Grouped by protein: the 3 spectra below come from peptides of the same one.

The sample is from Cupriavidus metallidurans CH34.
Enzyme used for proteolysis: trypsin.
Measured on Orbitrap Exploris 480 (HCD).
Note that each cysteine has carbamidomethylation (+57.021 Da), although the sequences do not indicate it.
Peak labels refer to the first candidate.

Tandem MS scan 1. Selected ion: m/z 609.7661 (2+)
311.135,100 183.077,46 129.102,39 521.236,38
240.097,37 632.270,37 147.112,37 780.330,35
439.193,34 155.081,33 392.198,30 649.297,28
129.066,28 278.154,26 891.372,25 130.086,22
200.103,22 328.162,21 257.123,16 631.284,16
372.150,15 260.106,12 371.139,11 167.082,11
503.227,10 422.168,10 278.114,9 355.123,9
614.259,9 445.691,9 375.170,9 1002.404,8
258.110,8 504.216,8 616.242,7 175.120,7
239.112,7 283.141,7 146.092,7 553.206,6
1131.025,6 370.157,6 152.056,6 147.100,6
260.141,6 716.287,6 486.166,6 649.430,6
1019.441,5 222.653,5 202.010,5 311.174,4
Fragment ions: 147.112 (y1 +K), 278.154 (y2 +M), 392.198 (y3 +N), 521.236 (y4 +E), 649.297 (y5 +Q), 780.330 (y6 +M), 183.077 (b2 +[Gln->pyro-Glu]-QA), 311.135 (b3 +Q), 439.193 (b4 +Q), 129.102 (y1-H2O), 130.086 (y1-NH3), 260.141 (y2-H2O), 375.170 (y3-NH3), 503.227 (y4-H2O), 504.216 (y4-NH3), 631.284 (y5-H2O), 632.270 (y5-NH3), 891.372 (y7-NH3), 445.691 (y7-H2O 2+), 422.168 (b4-NH3), 553.206 (b5-NH3), 155.081 (a2), 283.141 (a3), 200.103 (AQ internal), 240.097 (QE-H2O internal), 257.123 (QQ internal), 258.110 (QE internal), 260.106 (QM internal), 328.162 (AQQ internal), 372.150 (QEN internal)
Assignment: [Gln->pyro-Glu]-QAQQMQENMK (high, 99%)

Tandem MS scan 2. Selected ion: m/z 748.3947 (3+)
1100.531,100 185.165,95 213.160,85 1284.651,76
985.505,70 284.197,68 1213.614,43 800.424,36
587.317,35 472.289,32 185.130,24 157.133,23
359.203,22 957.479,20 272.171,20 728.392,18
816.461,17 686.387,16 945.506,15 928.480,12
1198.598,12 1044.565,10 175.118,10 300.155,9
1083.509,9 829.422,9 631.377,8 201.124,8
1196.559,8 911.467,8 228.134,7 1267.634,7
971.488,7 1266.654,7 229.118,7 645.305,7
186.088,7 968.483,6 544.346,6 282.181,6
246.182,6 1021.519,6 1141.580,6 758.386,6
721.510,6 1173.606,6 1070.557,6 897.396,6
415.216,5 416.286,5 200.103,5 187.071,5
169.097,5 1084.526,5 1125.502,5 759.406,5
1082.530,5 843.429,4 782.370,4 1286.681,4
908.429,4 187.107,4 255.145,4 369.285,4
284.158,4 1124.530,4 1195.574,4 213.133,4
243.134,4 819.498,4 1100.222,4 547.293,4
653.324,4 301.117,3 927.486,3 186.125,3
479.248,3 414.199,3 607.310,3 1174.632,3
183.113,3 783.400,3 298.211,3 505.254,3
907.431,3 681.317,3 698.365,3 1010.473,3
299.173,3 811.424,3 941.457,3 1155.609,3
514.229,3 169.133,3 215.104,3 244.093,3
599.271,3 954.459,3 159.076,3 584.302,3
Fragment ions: 246.182 (y2 +VK), 416.286 (y4 +GL), 544.346 (y6 +GA), 631.377 (y7 +S), 816.461 (y9 +GQ), 945.506 (y10 +E), 1044.565 (y11 +V), 1173.606 (y12 +E), 587.317 (y12 2+), 1286.681 (y13 +I), 928.480 (y18 2+), 645.305 (b5), 758.386 (b6 +L), 829.422 (b7 +A), 415.216 (b7 2+), 957.479 (b8 +Q), 479.248 (b8 2+), 1070.557 (b9 +I), 927.486 (y10-H2O), 1155.609 (y12-H2O), 186.088 (b3-NH3 2+), 811.424 (b7-H2O)
Assignment: KMQEQLAQIEVEGQSGAGLVK (high, 99%)
Another precursor seems to contribute: VIALDGQNVDLSPR/2 at m/z 748.91, with 175.118 (y1), 213.160 (b2), 272.171 (y2), 284.197 (b3), 359.203 (y3), 472.289 (y4), 686.387 (y6), 800.424 (y7), 985.505 (y9), 1100.531 (y10), 1213.614 (y11), 1284.651 (y12)

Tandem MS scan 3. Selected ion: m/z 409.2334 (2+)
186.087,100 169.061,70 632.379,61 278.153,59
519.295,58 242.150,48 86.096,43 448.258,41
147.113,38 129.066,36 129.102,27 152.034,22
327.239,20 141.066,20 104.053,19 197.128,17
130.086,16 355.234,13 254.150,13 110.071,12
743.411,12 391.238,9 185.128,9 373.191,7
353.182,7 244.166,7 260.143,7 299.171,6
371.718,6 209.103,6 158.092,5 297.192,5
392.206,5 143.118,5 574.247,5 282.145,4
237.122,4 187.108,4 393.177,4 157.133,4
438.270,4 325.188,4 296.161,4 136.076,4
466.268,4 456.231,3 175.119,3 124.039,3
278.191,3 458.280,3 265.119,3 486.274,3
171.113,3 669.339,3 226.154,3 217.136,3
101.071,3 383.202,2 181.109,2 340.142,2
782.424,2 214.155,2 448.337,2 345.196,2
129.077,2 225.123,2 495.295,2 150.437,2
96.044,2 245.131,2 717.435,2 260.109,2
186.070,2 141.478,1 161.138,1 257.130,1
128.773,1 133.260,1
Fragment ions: 147.113 (y1 +K), 278.153 (y2 +M), 391.238 (y3 +L), 448.258 (y4 +G), 519.295 (y5 +A), 632.379 (y6 +L), 186.087 (b2 +GQ), 299.171 (b3 +L), 129.102 (y1-H2O), 130.086 (y1-NH3), 260.143 (y2-H2O), 743.411 (y7-NH3), 169.061 (b2-NH3), 282.145 (b3-NH3), 353.182 (b4-NH3), 158.092 (a2), 129.066 (AG internal), 143.118 (GL-CO internal), 157.133 (LA-CO internal), 171.113 (GL internal), 185.128 (LA internal), 214.155 (QL-CO internal), 217.136 (LM-CO internal), 242.150 (QL internal), 245.131 (LM internal), 355.234 (LAGL internal), 373.191 (AGLM internal), 86.096 (immonium L/I), 101.071 (immonium Q), 104.053 (immonium M)
Assignment: GQLAGLMK (high, 99%)

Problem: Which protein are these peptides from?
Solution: Nucleoid-associated protein Rmet_2128 (Rmet_2128, Q1LLG9).

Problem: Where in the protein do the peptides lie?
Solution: GQLAGLMK (4-11), QAQQMQENMK (12-21), KMQEQLAQIEVEGQSGAGLVK (22-42).

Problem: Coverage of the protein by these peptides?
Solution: Residue count: 39 covered of 108 total (36%).